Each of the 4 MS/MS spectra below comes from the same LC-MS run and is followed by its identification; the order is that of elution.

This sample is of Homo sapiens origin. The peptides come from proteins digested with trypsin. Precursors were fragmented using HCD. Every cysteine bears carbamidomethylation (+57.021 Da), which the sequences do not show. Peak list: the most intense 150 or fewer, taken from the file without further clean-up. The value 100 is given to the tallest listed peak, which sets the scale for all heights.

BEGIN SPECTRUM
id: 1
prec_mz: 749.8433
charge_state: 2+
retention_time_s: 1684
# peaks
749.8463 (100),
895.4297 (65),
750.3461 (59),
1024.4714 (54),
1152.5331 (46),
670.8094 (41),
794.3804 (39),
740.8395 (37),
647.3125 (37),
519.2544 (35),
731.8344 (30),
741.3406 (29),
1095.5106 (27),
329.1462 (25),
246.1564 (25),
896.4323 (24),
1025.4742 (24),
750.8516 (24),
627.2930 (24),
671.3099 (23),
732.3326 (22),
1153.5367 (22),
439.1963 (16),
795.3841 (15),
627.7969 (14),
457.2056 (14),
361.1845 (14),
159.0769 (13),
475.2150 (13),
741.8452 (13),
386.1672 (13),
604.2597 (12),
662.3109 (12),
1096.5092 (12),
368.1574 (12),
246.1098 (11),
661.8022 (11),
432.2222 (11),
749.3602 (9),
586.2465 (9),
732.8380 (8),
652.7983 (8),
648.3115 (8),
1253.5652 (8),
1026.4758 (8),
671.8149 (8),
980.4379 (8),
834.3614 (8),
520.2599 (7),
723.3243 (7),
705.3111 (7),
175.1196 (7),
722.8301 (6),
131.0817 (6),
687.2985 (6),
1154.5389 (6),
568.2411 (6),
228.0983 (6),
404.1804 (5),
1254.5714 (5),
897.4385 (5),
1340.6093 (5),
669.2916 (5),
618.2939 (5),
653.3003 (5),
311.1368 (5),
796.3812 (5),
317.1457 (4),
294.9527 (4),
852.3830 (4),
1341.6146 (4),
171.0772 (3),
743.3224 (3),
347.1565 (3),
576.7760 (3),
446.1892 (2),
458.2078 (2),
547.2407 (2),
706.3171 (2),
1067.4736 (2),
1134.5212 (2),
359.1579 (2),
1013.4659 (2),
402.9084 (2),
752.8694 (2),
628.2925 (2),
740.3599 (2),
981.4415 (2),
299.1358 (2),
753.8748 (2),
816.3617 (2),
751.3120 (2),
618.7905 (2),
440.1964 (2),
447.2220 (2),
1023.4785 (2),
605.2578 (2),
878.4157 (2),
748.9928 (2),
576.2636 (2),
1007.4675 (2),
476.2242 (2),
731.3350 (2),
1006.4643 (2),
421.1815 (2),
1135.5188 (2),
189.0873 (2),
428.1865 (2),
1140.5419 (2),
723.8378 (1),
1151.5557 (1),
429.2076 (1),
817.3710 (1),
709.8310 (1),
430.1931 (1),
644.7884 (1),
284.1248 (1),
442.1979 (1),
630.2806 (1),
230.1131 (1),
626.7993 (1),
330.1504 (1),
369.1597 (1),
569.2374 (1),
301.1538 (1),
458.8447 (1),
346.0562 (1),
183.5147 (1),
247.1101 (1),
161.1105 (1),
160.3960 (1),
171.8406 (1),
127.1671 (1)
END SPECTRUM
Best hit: SASTGAQ[+0.9840]TFQSADAR
Confidence in the match: very high, 99%
Could also be: none
Formula: C60H95N19O26
From protein: Sodium- and chloride-dependent glycine transporter 2 (SLC6A5, Q9Y345)
Taxon: Homo sapiens
Neutral mass: 1497.672 Da
Order not shown by the fragments: S1-A2
Annotation:
mz,ion
131.0817,a2
159.0769,b2
171.0772,internal ST-H2O
175.1196,y1
189.0873,internal ST
228.0983,b3-H2O
230.1131,internal TGA
246.1098,b3
246.1564,y2
317.1457,internal ASTG
329.1462,b4-H2O
330.1504,b4-H2O iso1
347.1565,b4
359.1579,internal TGAQ[+0.9840]
361.1845,y3
386.1672,b5-H2O
404.1804,b5
432.2222,y4
447.2220,a6
457.2056,b6-H2O
458.2078,b6-H2O iso1
475.2150,b6
519.2544,y5
520.2599,y5 iso1
576.2636,a7
576.7760,y11^2
586.2465,b7-H2O
604.2597,b7
605.2578,b7 iso1
618.2939,y12-H2O^2
618.7905,y12-H2O^2 iso1
627.2930,y12^2
627.7969,y12^2 iso1
628.2925,y12^2 iso2
630.2806,y6-NH3
647.3125,y6
648.3115,y6 iso1
661.8022,y13-H2O^2
670.8094,y13^2
671.3099,y13^2 iso1
671.8149,y13^2 iso2
687.2985,b8-H2O
705.3111,b8
706.3171,b8 iso1
740.8395,precursor-H2O^2
741.3406,precursor-H2O^2 iso1
741.8452,precursor-H2O^2 iso2
749.8463,precursor^2
750.3461,precursor^2 iso1
750.8516,precursor^2 iso2
794.3804,y7
795.3841,y7 iso1
796.3812,y7 iso2
834.3614,b9-H2O
852.3830,b9
895.4297,y8
896.4323,y8 iso1
897.4385,y8 iso2
980.4379,b10
981.4415,b10 iso1
1006.4643,y9-H2O
1007.4675,y9-H2O iso1
1024.4714,y9
1025.4742,y9 iso1
1026.4758,y9 iso2
1067.4736,b11
1095.5106,y10
1096.5092,y10 iso1
1134.5212,y11-H2O
1135.5188,y11-H2O iso1
1152.5331,y11
1153.5367,y11 iso1
1154.5389,y11 iso2
1253.5652,y12
1254.5714,y12 iso1
1340.6093,y13
1341.6146,y13 iso1

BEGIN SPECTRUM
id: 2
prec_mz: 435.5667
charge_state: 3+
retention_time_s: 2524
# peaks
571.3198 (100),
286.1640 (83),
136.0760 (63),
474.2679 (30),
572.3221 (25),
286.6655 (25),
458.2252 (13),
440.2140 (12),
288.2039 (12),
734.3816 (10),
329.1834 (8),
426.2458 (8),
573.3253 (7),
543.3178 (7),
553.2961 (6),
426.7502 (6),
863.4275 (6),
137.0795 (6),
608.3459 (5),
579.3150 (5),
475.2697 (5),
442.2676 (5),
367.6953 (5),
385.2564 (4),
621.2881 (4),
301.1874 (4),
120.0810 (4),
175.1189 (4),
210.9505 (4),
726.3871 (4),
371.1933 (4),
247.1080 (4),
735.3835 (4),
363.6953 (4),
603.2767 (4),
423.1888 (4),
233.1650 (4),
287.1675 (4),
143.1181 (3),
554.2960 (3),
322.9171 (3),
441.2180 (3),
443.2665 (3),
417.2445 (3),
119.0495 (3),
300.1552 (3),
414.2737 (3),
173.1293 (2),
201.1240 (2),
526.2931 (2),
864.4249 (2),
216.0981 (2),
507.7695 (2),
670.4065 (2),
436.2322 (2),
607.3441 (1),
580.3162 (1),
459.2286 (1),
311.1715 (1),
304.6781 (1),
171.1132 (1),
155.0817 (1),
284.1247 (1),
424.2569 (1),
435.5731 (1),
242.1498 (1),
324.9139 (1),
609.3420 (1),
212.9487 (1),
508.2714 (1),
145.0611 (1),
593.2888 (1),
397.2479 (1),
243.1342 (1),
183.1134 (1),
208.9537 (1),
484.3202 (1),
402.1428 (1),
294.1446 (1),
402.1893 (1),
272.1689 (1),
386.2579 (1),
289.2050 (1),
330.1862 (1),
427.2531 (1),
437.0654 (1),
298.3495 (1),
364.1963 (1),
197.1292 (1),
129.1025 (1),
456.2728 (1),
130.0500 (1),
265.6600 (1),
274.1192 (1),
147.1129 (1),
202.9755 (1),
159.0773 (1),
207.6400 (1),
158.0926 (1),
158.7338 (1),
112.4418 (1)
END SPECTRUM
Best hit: ISAGIEYPGEIR
Confidence in the match: very high, 99%
Could also be: none
Formula: C58H93N15O19
From protein: Sodium- and chloride-dependent glycine transporter 2 (SLC6A5, Q9Y345)
Taxon: Homo sapiens
Neutral mass: 1303.678 Da
Order not shown by the fragments: I1-S2, A3-G4
Annotation:
mz,ion
136.0760,imm(Y)
137.0795,imm(Y) iso1
143.1181,internal GI-CO
155.0817,internal PG
158.0926,y1-NH3
159.0773,internal SA
171.1132,internal GI
173.1293,a2
175.1189,y1
183.1134,b2-H2O
201.1240,b2
216.0981,internal SAG
242.1498,internal AGI
243.1342,internal IE
284.1247,internal PGE
286.1640,y5^2
286.6655,y5^2 iso1
287.1675,y5^2 iso2
288.2039,y2
289.2050,y2 iso1
300.1552,internal GIE
301.1874,a4
311.1715,b4-H2O
329.1834,b4
330.1862,b4 iso1
367.6953,y6^2
371.1933,internal AGIE
414.2737,a5
417.2445,y3
424.2569,b5-H2O
442.2676,b5
443.2665,b5 iso1
474.2679,y4
475.2697,y4 iso1
553.2961,b6-H2O
554.2960,b6-H2O iso1
734.3816,b7
735.3835,b7 iso1
863.4275,y7
864.4249,y7 iso1

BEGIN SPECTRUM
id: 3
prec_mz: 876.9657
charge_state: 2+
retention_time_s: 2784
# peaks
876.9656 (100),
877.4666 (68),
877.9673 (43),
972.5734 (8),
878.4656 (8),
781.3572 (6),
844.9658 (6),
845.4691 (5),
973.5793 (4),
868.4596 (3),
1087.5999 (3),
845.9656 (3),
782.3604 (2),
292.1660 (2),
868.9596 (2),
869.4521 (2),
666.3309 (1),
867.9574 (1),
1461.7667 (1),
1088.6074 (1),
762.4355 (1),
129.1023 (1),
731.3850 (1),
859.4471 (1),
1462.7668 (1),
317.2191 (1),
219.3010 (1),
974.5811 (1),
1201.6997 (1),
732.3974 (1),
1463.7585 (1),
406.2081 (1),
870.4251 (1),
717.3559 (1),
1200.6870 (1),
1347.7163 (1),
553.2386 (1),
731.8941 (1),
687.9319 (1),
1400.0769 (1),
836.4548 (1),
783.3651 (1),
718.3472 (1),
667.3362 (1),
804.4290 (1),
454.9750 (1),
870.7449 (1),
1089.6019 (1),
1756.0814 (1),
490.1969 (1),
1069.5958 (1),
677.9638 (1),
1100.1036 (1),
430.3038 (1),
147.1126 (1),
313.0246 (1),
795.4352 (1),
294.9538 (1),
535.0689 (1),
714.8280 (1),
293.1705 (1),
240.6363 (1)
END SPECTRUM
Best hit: YKNM[+15.9949]IDPLGTSSLGLK
Confidence in the match: very high, 99%
Could also be: none
Formula: C77H129N19O25S
From protein: Sodium- and chloride-dependent glycine transporter 2 (SLC6A5, Q9Y345)
Taxon: Homo sapiens
Neutral mass: 1751.917 Da
Order not shown by the fragments: P7-L8, G9-S12, G14-L15
Annotation:
mz,ion
129.1023,y1-H2O
147.1126,y1
292.1660,b2
293.1705,b2 iso1
317.2191,y3
406.2081,b3
430.3038,y4
490.1969,internal NM[+15.9949]ID
553.2386,b4
666.3309,b5
667.3362,b5 iso1
717.3559,b6-CH4SO
731.3850,y14^2
762.4355,y8
781.3572,b6
782.3604,b6 iso1
783.3651,b6 iso2
795.4352,y15^2
844.9658,precursor-CH4SO^2
845.4691,precursor-CH4SO^2 iso1
845.9656,precursor-CH4SO^2 iso2
867.9574,precursor-H2O^2
868.4596,precursor-NH3^2
868.9596,precursor-NH3^2 iso1
876.9656,precursor^2
877.4666,precursor^2 iso1
877.9673,precursor^2 iso2
878.4656,precursor^2 iso3
972.5734,y10
973.5793,y10 iso1
974.5811,y10 iso2
1069.5958,y11-H2O
1087.5999,y11
1088.6074,y11 iso1
1089.6019,y11 iso2
1200.6870,y12
1201.6997,y12 iso1
1347.7163,y13
1461.7667,y14
1462.7668,y14 iso1
1463.7585,y14 iso2

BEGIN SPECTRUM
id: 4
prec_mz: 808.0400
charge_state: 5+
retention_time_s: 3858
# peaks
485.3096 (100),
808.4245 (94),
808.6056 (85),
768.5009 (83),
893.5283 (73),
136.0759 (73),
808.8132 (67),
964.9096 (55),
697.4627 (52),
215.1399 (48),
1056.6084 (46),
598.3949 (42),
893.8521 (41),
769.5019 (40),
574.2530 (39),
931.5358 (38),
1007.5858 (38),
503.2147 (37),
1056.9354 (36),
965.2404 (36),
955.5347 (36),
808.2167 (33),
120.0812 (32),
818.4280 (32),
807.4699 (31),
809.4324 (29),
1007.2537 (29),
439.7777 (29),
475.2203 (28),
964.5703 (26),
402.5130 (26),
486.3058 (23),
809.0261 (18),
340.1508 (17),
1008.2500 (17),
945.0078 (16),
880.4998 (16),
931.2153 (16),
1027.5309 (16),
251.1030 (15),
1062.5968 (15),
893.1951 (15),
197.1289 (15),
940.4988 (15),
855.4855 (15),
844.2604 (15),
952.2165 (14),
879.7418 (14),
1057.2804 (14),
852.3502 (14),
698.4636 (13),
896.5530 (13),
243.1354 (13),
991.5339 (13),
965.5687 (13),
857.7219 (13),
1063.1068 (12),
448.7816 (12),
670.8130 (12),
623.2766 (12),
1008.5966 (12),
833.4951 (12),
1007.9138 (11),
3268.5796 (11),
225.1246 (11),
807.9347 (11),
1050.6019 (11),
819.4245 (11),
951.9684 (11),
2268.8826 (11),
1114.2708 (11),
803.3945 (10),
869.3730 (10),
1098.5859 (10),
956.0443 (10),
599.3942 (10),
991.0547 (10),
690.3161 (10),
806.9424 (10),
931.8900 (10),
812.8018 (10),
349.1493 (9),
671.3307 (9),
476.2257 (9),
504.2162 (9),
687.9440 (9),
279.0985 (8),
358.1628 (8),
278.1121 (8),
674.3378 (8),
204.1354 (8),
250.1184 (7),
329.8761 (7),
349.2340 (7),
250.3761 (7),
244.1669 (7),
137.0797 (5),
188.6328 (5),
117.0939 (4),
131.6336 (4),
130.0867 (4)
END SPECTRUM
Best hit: EIDYANYFQTLIEVQAEYHRKSLTLLQAVLPQIK with an M+1 precursor
Confidence in the match: high, 90%
Could also be: none
Formula: C186H292N46O54
From protein: Rho GTPase-activating protein 44 (ARHGAP44, Q17R89)
Taxon: Homo sapiens
Neutral mass: 4035.164 Da (M+1 peak)
Order not shown by the fragments: E1-I2, Y4-Y7, T10-L11, E13-L26, P31-K34
Annotation:
mz,ion
120.0812,imm(F)
130.0867,y1-NH3
136.0759,imm(Y)
137.0797,imm(Y) iso1
215.1399,a2
225.1246,b2-H2O
243.1354,b2
250.1184,internal NY-CO
251.1030,internal DY-CO
278.1121,internal NY
279.0985,internal DY
340.1508,b3-H2O
349.1493,internal YAN
349.2340,y6^2
358.1628,b3
448.7816,y8^2
485.3096,y4
503.2147,b4-H2O
504.2162,b4-H2O iso1
574.2530,b5-H2O
598.3949,y5
599.3942,y5 iso1
697.4627,y6
698.4636,y6 iso1
768.5009,y7
769.5019,y7 iso1
852.3502,b7-NH3
855.4855,y22^3
869.3730,b7
893.1951,y23^3
893.5283,y23^3 iso1
896.5530,y8
964.5703,y25^3
964.9096,y25^3 iso1
965.2404,y25^3 iso2
965.5687,y25^3 iso3
1007.2537,y26^3
1007.5858,y26^3 iso1
1007.9138,y26^3 iso2
1008.2500,y26^3 iso3